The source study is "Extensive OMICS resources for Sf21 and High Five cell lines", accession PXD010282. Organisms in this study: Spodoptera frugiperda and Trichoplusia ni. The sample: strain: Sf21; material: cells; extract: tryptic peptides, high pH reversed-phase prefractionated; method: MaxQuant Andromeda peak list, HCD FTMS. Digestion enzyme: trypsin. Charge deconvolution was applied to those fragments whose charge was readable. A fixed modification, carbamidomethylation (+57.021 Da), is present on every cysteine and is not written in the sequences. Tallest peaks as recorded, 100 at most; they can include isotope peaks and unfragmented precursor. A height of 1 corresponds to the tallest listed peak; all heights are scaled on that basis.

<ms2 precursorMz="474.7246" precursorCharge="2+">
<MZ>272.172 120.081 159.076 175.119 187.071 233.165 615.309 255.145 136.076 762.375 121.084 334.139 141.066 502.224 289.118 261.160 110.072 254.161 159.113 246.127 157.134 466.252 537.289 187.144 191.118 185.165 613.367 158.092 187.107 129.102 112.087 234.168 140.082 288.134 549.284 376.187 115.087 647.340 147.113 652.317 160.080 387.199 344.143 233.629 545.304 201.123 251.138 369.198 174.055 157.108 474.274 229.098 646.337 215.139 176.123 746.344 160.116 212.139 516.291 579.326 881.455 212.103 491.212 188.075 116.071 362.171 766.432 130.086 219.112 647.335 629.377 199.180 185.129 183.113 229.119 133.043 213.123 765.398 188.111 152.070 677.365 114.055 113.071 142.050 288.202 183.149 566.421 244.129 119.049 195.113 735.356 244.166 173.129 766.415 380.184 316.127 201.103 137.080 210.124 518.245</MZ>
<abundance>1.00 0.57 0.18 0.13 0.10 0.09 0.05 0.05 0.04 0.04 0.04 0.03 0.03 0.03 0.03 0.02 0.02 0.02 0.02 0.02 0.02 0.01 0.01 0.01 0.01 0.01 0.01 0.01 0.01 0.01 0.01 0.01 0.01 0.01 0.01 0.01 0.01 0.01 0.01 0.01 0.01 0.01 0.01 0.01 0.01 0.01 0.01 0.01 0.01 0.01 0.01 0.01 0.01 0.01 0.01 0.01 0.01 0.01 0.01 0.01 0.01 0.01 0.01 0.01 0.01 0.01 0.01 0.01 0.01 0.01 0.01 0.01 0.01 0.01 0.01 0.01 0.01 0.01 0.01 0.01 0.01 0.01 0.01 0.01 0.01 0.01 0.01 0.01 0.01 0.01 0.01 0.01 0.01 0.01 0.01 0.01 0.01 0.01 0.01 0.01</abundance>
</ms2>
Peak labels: y1 (175.119), y2 (272.172), y3 (387.199), y4 (502.224), y5 (615.309), y6 (762.375), b2 (187.071), b3 (334.139), y1-18 (157.108), y1-17 (158.092), y2-18 (254.161), y2-17 (255.145), b3-18 (316.127), a2 (159.076), internal AF-28 (191.118), internal LD-28 (201.123), internal AF (219.112), internal LD (229.119), internal FL-28 (233.165), internal FL (261.160), internal LDD (344.143), internal FLD (376.187), internal FLDD (491.212), imm R-17 (112.087), imm F (120.081), imm F isotope (121.084), a2 isotope (160.080), y1 isotope (176.123), b2 isotope (188.075), internal FL-28 isotope (234.168)
Call: DAFLDDPR 98%
Calculated monoisotopic mass: 947.4349 Da | Mass error: -0.2 ppm | Matched intensity: 81% | Backbone bonds with an ion: 6 of 7 | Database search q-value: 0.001 | Measured neutral mass: 947.435 Da | Order not fixed by the main ion series: D1-A2